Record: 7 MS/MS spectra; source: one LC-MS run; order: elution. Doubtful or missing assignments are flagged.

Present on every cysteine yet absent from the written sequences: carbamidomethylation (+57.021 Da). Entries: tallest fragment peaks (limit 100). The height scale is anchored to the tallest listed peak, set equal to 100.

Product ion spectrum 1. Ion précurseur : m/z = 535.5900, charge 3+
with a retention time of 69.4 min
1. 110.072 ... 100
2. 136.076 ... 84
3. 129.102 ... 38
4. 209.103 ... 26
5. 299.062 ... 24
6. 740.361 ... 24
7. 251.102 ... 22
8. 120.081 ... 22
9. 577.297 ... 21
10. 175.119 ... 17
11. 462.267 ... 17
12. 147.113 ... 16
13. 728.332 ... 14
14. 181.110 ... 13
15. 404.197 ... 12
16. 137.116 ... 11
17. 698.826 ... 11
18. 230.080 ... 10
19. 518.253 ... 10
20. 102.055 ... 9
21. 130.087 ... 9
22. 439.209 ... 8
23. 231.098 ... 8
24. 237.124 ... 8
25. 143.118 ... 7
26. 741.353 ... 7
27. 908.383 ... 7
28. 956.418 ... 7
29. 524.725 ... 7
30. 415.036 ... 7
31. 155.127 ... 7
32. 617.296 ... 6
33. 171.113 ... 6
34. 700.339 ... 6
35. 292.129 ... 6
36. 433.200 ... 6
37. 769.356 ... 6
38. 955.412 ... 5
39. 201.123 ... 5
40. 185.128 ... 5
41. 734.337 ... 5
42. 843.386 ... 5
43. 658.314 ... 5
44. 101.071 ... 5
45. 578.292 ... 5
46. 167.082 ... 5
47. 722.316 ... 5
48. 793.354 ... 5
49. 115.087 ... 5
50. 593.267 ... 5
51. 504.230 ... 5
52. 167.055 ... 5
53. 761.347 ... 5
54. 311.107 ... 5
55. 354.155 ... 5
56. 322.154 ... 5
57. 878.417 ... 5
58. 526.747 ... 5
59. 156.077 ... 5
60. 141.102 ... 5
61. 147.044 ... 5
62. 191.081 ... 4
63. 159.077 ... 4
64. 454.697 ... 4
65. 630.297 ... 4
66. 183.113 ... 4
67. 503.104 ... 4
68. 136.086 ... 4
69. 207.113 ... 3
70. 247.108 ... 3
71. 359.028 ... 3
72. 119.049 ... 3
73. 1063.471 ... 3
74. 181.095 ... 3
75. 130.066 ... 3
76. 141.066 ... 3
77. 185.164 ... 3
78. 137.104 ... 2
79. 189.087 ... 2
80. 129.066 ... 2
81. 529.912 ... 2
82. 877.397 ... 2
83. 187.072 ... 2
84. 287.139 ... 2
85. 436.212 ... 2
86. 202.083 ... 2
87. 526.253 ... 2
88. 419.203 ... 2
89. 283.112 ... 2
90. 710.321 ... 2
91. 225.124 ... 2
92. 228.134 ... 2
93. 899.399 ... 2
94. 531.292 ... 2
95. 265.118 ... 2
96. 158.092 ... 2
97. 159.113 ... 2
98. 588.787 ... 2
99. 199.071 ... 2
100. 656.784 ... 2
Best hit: HAYGLGEHYN(+0.98)SVTR (99%)
Modifications: deamidation on N10
Order not shown by the fragments: G6-E7, S11-T13
Assigned peaks: immonium E (102.055), immonium H (110.072), immonium Y (136.076), int GL-28 (143.118), y1-17 (158.092), int GE-28 (159.077), int GL (171.113), y1 (175.119), a2 (181.110), int VT-18 (183.113), int GE (187.072), int VT (201.123), b2 (209.103), int GLG (228.134), int AYG (292.129), b3-18 (354.155), b8^2 (433.200), y7^2 (439.209), y4 (462.267), prec-17^3 (529.912), y5 (577.297), y10^2 (588.787), y11^2 (617.296), b12-17^2 (656.784), y12^2 (698.826), a7 (700.339), b7-18 (710.321), b7 (728.332), y13^2 (734.337), y6 (740.361), y9 (1063.471)

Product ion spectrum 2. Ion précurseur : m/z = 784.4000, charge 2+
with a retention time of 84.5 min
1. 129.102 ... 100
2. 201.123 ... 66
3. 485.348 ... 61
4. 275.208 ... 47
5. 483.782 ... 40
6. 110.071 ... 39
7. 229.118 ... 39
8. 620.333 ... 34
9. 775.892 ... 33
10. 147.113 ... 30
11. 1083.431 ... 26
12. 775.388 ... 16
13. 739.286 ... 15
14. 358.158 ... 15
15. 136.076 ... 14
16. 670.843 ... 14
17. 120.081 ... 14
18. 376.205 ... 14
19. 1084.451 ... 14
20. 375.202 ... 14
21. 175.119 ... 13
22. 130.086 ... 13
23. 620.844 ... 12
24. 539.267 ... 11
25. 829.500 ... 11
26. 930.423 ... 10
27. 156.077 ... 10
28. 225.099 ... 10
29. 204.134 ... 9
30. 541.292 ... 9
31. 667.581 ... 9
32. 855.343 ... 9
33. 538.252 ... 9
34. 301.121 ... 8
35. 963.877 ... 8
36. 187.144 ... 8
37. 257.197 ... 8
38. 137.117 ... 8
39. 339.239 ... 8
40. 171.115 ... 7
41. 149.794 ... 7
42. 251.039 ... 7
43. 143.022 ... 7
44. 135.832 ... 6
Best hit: DLEEDHACIPIKK (85%); else anything else (15%)
Modifications: only the fixed ones
Order not shown by the fragments: D1-L2, A7-I9, P10-I11
Assigned peaks: immonium H (110.071), y1-18 (129.102), y1-17 (130.086), y1 (147.113), a2 (201.123), b2 (229.118), y2-18 (257.197), y2 (275.208), int PIK (339.239), b3 (358.158), y8^2 (483.782), y4 (485.348), y9^2 (541.292), b6 (739.286), prec-18^2 (775.388), prec-17^2 (775.892), y7 (829.500), b9 (1083.431)

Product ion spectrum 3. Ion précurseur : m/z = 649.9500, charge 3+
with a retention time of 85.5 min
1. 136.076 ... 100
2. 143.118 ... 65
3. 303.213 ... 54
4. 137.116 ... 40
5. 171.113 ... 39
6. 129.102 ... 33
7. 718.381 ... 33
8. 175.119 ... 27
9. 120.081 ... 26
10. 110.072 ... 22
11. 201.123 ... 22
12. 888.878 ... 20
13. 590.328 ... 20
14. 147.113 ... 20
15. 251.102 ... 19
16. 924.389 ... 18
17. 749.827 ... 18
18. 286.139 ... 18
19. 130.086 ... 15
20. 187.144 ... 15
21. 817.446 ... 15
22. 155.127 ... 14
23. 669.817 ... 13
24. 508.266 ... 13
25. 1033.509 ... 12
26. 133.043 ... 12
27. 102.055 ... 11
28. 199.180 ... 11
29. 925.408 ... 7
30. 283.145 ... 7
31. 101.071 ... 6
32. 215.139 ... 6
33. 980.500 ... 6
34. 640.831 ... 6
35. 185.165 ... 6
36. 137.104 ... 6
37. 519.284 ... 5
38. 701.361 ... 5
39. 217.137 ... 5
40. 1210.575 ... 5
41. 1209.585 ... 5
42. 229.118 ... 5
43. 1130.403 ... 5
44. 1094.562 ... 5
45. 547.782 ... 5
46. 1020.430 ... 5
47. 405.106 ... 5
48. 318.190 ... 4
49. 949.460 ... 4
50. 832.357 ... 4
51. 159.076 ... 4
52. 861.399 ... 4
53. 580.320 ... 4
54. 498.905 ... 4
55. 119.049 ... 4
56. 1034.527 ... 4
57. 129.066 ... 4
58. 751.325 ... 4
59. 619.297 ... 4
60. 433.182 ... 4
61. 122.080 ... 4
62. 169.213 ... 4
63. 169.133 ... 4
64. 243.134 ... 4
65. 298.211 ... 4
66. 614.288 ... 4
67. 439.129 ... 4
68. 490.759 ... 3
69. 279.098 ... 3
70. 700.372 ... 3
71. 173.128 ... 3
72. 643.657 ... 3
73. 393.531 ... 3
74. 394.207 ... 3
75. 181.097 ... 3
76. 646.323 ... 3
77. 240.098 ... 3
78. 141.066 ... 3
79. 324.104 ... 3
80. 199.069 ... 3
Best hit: VADYCEDNYVQATDKR as its M+1 isotope (90%)
Modifications: only the fixed ones
Order not shown by the fragments: T13-D14
Assigned peaks: immonium Q (101.071), immonium E (102.055), immonium C(cam) (133.043), immonium Y (136.076), a2 (143.118), b2 (171.113), y1 (175.119), int DY-28 (251.102), int DY (279.098), b3 (286.139), y2 (303.213), int CED (405.106), int DYC (439.129), y8^2 (490.759), y4 (519.284), y9^2 (547.782), y5 (590.328), y11^2 (669.817), y6-18 (700.372), y6-17 (701.361), y6 (718.381), y12^2 (749.827), y7 (817.446), y14^2 (888.878), y15^2 (924.389), y8 (980.500), y9 (1094.562), b9 (1130.403), y10 (1209.585)

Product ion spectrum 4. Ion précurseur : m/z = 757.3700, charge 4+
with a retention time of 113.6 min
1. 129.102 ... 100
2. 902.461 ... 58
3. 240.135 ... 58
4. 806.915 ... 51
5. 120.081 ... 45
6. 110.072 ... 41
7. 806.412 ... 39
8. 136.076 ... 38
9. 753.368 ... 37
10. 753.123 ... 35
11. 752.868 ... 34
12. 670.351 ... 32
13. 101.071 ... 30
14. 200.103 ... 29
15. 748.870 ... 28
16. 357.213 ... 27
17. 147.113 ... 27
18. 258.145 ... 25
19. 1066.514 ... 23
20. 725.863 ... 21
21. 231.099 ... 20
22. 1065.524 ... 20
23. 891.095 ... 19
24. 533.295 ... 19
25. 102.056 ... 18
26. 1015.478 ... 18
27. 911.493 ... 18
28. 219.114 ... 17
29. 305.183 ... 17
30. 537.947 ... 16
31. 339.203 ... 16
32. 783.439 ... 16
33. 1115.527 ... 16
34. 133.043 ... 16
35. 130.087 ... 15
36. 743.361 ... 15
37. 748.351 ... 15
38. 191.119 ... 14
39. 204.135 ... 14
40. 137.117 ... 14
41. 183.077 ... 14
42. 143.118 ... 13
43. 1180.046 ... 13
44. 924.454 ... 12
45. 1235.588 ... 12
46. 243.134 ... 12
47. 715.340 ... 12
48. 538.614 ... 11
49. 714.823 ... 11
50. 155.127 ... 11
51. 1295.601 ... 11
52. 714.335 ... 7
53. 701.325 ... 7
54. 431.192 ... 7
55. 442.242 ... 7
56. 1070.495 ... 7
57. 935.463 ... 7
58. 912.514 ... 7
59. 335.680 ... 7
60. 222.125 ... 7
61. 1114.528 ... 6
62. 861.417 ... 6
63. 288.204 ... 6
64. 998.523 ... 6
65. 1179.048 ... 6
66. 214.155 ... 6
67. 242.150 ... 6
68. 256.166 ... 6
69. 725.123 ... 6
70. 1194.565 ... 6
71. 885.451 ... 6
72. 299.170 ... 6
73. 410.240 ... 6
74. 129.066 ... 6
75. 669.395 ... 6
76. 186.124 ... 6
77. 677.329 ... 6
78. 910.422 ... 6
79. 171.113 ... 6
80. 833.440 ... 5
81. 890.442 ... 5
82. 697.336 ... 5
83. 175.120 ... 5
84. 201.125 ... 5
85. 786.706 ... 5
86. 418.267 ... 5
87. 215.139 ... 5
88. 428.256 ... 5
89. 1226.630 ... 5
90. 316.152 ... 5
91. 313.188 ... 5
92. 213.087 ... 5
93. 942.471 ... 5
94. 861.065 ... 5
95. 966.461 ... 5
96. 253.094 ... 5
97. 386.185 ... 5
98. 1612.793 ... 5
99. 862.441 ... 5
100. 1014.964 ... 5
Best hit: EKVAQ(+0.98)LEAQCQEPCKDTVQIHDITGK (40%); else EKVAQLEAQCQEPCKDTVQIHDITGK as its M+1 isotope (40%); else EKVAQLEAQCQ(+0.98)EPCKDTVQIHDITGK (10%); else EKVAQLEAQ(+0.98)CQEPCKDTVQIHDITGK (5%)
Assigned peaks (best match): immonium Q (101.071), a1 (102.056), immonium H (110.072), y1-18 (129.102), y1-17 (130.087), immonium C(cam) (133.043), y1 (147.113), y2-18 (186.124), y4-17^2 (201.125), y2 (204.135), b2-18 (240.135), b2 (258.145), y3 (305.183), int DTV (316.152), y6^2 (335.680), b3-18 (339.203), b3 (357.213), int PCK (386.185), b4-18 (410.240), y4 (418.267), b4 (428.256), y5 (533.295), y14^3 (537.947), y6 (670.351), int PCKDTV (701.325), y19^3 (743.361), b13-17^2 (748.351), y13-18^2 (748.870), prec-18^4 (752.868), prec-17^4 (753.123), prec-17^4 13C (753.368), y7 (783.439), y14^2 (806.412), y14^2 13C (806.915), y8 (911.493), b9 (998.523), y17^2 (1014.964), y18-17^2 (1070.495), y19^2 (1114.528), b20^2 (1179.048), y11 (1226.630), y21^2 (1235.588)

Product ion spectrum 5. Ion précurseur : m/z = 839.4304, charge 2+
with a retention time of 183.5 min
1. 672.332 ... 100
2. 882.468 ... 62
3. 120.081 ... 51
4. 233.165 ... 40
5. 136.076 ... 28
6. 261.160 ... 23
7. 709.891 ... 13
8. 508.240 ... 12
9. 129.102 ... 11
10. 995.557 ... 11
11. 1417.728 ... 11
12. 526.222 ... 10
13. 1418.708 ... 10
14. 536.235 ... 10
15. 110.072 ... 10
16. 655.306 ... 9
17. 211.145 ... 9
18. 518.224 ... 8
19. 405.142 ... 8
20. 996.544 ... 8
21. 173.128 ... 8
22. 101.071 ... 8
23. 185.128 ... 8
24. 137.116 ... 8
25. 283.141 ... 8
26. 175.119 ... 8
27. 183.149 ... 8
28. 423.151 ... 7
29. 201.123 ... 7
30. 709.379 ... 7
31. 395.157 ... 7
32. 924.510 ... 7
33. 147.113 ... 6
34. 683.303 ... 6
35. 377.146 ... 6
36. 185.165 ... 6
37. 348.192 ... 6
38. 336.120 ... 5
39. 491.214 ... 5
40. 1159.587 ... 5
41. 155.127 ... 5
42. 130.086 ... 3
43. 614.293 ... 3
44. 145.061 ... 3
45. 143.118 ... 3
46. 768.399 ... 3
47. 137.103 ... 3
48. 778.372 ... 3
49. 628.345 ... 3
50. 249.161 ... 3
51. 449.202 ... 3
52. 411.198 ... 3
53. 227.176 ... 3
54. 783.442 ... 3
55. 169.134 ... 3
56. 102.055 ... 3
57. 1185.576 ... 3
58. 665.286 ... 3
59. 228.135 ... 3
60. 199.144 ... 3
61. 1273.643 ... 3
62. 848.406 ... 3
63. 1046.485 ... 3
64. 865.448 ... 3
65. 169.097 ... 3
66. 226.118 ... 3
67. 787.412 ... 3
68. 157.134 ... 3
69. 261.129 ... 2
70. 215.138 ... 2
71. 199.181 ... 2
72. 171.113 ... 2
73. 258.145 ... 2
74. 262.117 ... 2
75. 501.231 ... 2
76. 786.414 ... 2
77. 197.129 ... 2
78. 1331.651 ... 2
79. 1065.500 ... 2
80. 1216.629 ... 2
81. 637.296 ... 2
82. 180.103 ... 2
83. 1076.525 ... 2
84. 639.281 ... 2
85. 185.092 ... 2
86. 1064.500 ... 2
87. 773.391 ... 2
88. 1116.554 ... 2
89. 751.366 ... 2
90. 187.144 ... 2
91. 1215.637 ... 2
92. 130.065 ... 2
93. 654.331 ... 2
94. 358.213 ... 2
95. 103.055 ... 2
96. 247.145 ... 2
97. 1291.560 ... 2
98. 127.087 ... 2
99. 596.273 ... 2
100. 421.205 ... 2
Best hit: FLSN(+0.98)GYIPIPGQQDK (99%)
Modifications: deamidation on N4
Order not shown by the fragments: F1-L2, G5-Y6, P8-I9, P10-D14
Assigned peaks: immonium Q (101.071), immonium F (120.081), y1-18 (129.102), y1-17 (130.086), immonium Y (136.076), y1 (147.113), int LS-28 (173.128), int IP-28 (183.149), int LS (201.123), int IP (211.145), a2 (233.165), b2 (261.160), int PGQ (283.141), int N(+0.98)GY (336.120), b3 (348.192), int PGQQ (411.198), int SN(+0.98)GY (423.151), int N(+0.98)GYI (449.202), y4-17 (501.231), int PGQQD (526.222), y6-17 (655.306), y6 (672.332), b6 (683.303), b7-18 (778.372), y8-17 (865.448), y8 (882.468), y9 (995.557), y11 (1215.637)

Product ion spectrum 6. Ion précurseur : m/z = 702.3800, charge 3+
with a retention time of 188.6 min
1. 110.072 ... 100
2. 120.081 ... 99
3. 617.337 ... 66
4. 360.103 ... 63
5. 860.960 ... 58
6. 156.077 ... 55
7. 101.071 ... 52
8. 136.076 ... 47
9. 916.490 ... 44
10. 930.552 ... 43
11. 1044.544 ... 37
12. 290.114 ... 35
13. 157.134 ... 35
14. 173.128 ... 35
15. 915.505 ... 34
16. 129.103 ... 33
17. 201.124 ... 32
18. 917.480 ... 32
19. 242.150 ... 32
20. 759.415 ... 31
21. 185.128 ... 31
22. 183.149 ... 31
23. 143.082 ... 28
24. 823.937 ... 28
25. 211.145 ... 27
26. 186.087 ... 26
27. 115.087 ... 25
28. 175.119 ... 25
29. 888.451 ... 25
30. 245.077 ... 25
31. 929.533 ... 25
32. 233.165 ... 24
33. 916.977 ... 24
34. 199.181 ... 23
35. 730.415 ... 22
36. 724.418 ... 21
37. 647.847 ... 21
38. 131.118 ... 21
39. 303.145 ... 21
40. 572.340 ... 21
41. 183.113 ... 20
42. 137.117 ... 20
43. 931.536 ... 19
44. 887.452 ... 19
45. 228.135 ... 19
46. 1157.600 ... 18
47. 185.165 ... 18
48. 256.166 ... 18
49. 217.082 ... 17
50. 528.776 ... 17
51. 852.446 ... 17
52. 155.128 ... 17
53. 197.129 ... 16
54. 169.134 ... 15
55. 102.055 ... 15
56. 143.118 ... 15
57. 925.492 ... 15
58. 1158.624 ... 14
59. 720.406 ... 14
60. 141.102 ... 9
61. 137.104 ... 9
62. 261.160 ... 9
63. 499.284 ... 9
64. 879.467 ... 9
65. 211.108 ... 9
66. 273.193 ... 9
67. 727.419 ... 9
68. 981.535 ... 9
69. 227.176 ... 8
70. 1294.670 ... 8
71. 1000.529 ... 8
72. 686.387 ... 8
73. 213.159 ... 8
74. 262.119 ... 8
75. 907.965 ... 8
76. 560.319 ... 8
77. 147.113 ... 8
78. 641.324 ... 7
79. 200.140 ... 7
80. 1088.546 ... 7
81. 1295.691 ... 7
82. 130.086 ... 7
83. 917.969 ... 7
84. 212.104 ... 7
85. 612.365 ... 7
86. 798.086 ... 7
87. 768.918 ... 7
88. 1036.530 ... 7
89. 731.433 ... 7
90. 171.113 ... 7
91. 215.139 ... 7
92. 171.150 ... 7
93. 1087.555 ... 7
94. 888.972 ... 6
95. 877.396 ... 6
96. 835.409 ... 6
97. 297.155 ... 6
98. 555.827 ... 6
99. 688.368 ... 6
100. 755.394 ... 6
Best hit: AALQGQLQHLEGQLGSLQGR as its M+1 isotope (85%); else anything else (15%)
Modifications: none
Order not shown by the fragments: G5-Q8, H9-L10, G12-Q13, S16-G19
Assigned peaks: immonium Q (101.071), immonium E (102.055), immonium H (110.072), a2 (115.087), b2 (143.082), y1 (175.119), b3 (256.166), y5 (560.319), y6 (617.337), y12^2 (647.847), y7 (730.415), y14-18^2 (759.415), y15-17^2 (823.937), y16-17^2 (852.446), y16^2 (860.960), y9 (915.505), y18^2 (981.535), y10 (1044.544)

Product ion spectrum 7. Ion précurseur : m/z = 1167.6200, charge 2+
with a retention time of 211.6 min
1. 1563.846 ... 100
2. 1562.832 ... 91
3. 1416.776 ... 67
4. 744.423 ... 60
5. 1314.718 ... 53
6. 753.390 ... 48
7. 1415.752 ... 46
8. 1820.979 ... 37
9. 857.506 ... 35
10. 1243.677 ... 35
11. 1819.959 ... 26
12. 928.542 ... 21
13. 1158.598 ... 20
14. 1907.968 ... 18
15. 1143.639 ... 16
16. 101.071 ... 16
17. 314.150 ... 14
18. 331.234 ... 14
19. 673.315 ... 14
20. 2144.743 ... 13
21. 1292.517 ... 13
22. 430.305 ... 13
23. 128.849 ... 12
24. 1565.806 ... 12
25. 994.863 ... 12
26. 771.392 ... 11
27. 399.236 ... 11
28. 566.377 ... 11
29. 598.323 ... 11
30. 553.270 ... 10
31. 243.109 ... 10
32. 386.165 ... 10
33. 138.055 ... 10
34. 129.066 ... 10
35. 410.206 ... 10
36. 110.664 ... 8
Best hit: IGQGASGTVFTATDVALGQEVAIK as its M+1 isotope (90%)
Modifications: none
Order not shown by the fragments: I1-S6, G7-V9, T13-V15, G18-E20, A22-K24
Assigned peaks: immonium Q (101.071), int GA (129.066), int GQG (243.109), y3 (331.234), b5-17 (410.206), y4 (430.305), b7-18 (553.270), y7 (744.423), b9-18 (753.390), b9 (771.392), y8 (857.506), y9 (928.542), prec-17^2 (1158.598), y12 (1243.677), y13 (1314.718), y14 (1415.752), y15 (1562.832), y15 13C (1563.846), y18 (1819.959)

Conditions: Material from Homo sapiens was analysed. Proteolytic enzyme: trypsin. MS2 fragmentation method: HCD.